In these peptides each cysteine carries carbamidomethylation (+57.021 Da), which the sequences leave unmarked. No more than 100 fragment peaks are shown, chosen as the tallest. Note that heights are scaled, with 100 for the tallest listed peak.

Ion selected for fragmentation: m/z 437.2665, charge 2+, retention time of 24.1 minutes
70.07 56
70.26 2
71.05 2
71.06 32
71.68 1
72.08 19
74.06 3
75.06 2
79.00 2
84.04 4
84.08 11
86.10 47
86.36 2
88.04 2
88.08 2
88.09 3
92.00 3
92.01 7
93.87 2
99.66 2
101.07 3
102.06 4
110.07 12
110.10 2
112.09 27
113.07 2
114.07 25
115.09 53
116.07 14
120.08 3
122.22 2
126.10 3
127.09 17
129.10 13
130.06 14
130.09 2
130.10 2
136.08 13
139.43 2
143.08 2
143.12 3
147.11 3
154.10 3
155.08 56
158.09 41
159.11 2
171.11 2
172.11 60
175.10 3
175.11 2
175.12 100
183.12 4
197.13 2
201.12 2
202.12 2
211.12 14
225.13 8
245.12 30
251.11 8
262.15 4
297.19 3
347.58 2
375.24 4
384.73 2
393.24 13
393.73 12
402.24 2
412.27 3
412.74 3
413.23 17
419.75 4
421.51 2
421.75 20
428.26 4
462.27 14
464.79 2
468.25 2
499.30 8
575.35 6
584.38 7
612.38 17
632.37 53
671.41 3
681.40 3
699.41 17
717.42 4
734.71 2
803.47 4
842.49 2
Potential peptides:
#1 GR[Dimethyl]GLSLSR	highly likely, 90%
Calculated mass: 872.5192 Da
Matched intensity: 39%
Cleavages seen: 6 of 7
Protein: Myelin basic protein (MBP, P02686)
Neutral mass: 872.518 Da
Order not shown by the fragments: G1-R2
Fragment annotation: immonium L/I = 86.10 | immonium R-NH3 = 112.09 | y1-NH3 = 158.09 | y1 = 175.12 | b2-NH3 = 225.13 | y2-NH3 = 245.12 | y2 = 262.15 | y3 = 375.24 | b4 = 412.27 | prec-H2O++ = 428.26 | y4 = 462.27 | b5 = 499.30 | y5 = 575.35 | a6 = 584.38 | b6 = 612.38 | y6 = 632.37 | b7-H2O = 681.40 | b7 = 699.41

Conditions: The material is from Homo sapiens. Recorded for this sample: material: neocortex tissue. The digest was prepared with trypsin. Instrument: Q Exactive (fragmentation by HCD).